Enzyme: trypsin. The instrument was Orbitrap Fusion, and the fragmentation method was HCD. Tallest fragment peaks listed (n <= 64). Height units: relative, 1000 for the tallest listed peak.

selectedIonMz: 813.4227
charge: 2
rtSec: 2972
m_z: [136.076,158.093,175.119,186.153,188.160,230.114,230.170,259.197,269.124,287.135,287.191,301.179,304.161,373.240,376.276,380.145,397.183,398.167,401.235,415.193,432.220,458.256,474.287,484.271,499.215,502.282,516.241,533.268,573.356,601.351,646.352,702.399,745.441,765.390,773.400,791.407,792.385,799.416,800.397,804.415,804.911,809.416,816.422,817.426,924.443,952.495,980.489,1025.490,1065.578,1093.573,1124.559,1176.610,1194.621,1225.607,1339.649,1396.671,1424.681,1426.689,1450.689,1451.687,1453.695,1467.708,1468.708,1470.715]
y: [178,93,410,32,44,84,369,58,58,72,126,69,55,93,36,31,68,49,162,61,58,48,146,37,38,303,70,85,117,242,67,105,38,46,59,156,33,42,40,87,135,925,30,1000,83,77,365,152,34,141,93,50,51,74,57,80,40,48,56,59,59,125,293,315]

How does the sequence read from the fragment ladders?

Precursor at m/z 813.4227 and 2+, hence neutral mass 1624.831 Da.

The y-ion series, read from the C-terminus, with a start of 19.018 (water plus a proton):
y1 175.119: +156.101 = R
y2 304.161: +129.042 = E
y3 432.220: +128.059 = Q
y4 533.268: +101.048 = T
y5 646.352: +113.084 = L/I
y6 809.416: +163.064 = Y
y7 924.443: +115.027 = D
y8 1025.490: +101.047 = T
y9 1124.559: +99.069 = V
y10 1225.607: +101.048 = T
y11 1339.649: +114.042 = N
Intact peptide (MH+) less the final y ion: 286.19 = G with the terminal +229.16

b ions, from the N-terminus, starting at a proton (1.007):
b1 287.191: +286.184 = G with the terminal +229.16
b2 401.235: +114.044 = N
b3 502.282: +101.047 = T
b4 601.351: +99.069 = V
b5 702.399: +101.048 = T
b6 817.426: +115.027 = D
b7 980.489: +163.063 = Y
b8 1093.573: +113.084 = L/I
b9 1194.621: +101.048 = T
Last b ion to MH+ minus water: 413.21 = an unresolved gap

Matched peptide: [TMT6plex]-GNTVTDYLTQER. Calculated mass: 1624.826 Da. The ladders do not distinguish L from I.

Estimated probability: 99%
Identified fragments: b(6) 817.426 | y(6) 809.416 | y(1) 175.119 | intact tag 230.170 | b(7) 980.489 | b(3) 502.282 | b(4) 601.351 | immonium Y 136.076 | b(2) 401.235 | y(6)-H2O 791.407 | y(8) 1025.490 | a(3) 474.287 | b(8) 1093.573 | precursor-NH3++ 804.911 | b(1) 287.191 | a(4) 573.356 | b(5) 702.399 | y(9) 1124.559 | y(1)-NH3 158.093 | a(2) 373.240 | precursor-H2O++ 804.415 | y(4) 533.268 | internal TQ 230.114 | y(7) 924.443 | a(7) 952.495 | y(10) 1225.607 | y(2)-NH3 287.135 | y(4)-NH3 516.241 | y(5) 646.352 | y(3)-NH3 415.193 | y(3) 432.220 | a(1) 259.197 | y(11) 1339.649 | y(2) 304.161 | b(9) 1194.621 | b(9)-H2O 1176.610 | b(6)-H2O 799.416 | b(6)-NH3 800.397 | b(3)-H2O 484.271 | a(8) 1065.578 | y(6)-NH3 792.385 | internal TDY 380.145